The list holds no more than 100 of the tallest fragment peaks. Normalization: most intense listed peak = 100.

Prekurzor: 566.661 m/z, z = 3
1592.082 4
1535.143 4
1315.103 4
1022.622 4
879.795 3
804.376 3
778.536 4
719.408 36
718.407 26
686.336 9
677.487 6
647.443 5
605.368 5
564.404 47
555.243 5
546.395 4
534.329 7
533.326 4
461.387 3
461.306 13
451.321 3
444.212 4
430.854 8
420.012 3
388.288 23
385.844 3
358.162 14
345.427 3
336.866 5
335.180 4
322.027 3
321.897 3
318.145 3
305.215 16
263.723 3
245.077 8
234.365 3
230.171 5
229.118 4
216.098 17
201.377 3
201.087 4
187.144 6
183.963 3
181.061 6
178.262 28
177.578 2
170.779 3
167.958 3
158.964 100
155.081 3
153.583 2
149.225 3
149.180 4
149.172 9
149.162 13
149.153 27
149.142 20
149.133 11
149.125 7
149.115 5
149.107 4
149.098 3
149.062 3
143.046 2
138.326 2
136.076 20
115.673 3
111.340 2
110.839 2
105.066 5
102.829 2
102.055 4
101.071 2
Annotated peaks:
y2 +K[TMTpro]I: 564.404
y3 +I: 677.487
y4 +T: 778.536
b2 +SQ: 216.098
b4 +ID: 444.212
b6 +EL: 686.336
y2-H2O: 546.395
b5-H2O: 555.243
imm. Q: 101.071
imm. E: 102.055
imm. Y: 136.076
whole tag: 305.215
Putative peptide: SQIDELYATIK[TMTpro]I
ID confidence: 0.99
Matched intensity: 21%
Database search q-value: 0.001

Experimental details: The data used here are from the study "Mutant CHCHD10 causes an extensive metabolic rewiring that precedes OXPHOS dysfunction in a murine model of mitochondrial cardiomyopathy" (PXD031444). Origin (species): Mus musculus. Experimental condition: material: heart. Protein cleavage by trypsin. Spectra were acquired by HCD fragmentation; the instrument was Orbitrap Fusion Lumos.